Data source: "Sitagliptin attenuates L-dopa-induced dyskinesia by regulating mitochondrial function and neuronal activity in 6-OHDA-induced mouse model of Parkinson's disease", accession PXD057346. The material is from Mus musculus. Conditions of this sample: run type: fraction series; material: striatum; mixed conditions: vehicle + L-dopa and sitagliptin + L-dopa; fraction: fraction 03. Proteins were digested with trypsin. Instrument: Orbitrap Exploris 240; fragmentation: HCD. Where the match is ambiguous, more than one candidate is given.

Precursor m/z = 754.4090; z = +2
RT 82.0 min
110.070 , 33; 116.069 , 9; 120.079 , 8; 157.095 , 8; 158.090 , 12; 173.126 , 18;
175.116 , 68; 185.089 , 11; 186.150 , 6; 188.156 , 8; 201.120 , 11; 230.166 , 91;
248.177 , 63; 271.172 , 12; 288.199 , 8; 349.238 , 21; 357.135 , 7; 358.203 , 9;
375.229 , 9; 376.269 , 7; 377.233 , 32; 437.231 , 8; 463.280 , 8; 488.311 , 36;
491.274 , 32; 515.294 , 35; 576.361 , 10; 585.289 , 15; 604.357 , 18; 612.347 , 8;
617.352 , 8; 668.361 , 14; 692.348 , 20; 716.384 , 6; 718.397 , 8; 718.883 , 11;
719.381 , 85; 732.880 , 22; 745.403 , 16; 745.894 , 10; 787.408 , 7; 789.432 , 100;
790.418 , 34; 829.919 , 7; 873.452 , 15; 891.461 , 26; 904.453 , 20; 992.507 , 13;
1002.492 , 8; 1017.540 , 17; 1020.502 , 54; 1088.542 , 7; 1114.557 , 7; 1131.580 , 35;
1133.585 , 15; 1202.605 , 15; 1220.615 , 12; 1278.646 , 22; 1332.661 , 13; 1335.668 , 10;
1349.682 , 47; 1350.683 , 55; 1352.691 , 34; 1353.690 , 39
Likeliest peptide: [TMT6plex]-FNLDATELSIR, 99%
Elemental formula: C64[13C]4H111N16[15N]O21
Bond coverage: 10 of 10
Source protein: Syntaxin-6 (Stx6, Q9JKK1)
Taxon: Mus musculus
Observed mass: 1506.803 Da
Marked peaks:
immonium F: 120.079
y1-NH3: 158.090
int(LS-CO): 173.126
y1: 175.116
int(LS): 201.120
whole tag: 230.166
y2-NH3: 271.172
y2: 288.199
a1: 349.238
y3-NH3: 358.203
y3: 375.229
b1: 377.233
a2: 463.280
y4: 488.311
b2: 491.274
a3: 576.361
b3: 604.357
y5: 617.352
y6: 718.397
b4: 719.381
precursor-H2O 2+: 745.403
precursor-NH3 2+: 745.894
y7: 789.432
b5: 790.418
b6-H2O: 873.452
b6: 891.461
y8: 904.453
a7: 992.507
b7-H2O: 1002.492
y9: 1017.540
b7: 1020.502
y10-NH3: 1114.557
y10: 1131.580
b8: 1133.585
b9-H2O: 1202.605
b9: 1220.615